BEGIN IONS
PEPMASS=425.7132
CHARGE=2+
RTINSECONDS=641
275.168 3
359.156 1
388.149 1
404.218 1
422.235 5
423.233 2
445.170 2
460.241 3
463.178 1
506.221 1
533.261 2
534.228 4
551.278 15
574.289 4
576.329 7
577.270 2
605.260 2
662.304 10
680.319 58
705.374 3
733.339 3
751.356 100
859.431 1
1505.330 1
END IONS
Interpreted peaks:
  275.168 y3
  422.235 y4
  463.178 int(EEFG)
  551.278 y5
  662.304 y6-H2O
  680.319 y6
  733.339 y7-H2O
  751.356 y7
Peptide call: VAEEFGAK
Probability: 99%
Formula: C38H59N9O13
Intensity explained: 84%
Cleavages seen: 5 of 7
Species: Periconia digitata

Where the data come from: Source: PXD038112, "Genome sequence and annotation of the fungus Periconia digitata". This one is from Periconia digitata. Mycelium ground in liquid nitrogen, sequential Tris/NaCl/urea/guanidine extraction, reduction, alkylation, trypsin digestion, C18 cleanup; nanoUHPLC timsTOF Pro PASEF DDA, Aurora C18 column, 57 min gradient. Sample conditions: strain: Y3 (CNCM I-4278); material: mycelium. Enzyme: trypsin. Data acquired on timsTOF Pro.